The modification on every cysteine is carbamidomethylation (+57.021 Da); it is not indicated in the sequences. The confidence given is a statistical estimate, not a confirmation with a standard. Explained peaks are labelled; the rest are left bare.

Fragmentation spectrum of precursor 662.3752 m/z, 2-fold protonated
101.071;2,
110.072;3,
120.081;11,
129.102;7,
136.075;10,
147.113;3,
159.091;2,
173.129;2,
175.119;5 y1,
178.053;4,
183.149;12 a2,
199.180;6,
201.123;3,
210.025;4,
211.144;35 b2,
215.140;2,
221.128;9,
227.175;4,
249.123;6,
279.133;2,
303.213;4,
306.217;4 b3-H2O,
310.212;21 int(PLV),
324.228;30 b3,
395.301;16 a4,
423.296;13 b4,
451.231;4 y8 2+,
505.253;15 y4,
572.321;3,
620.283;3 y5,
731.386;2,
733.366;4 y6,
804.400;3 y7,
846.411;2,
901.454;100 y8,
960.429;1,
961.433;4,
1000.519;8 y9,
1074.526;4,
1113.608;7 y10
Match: LPLVPALDGCLR, 0.99
Formula: C59H102N16O16S
Monoisotopic mass: 1322.7380 Da
Precursor mass error: -1.7 ppm
Matched intensity: 74%
Backbone bonds with an ion: 8 of 11
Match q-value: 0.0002
From protein: Sex hormone-binding globulin (SHBG, P04278)
Residues: 184-195
Species: Homo sapiens

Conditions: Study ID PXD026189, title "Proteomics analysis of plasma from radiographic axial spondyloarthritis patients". This one is from Homo sapiens. Recorded for this sample: material: depleted plasma; time: baseline; treatment: none (pre-treatment); clinical group: axial spondyloarthritis, responder. The enzyme used for digestion was trypsin. The mass spectrometer used for acquisition was Q Exactive HF.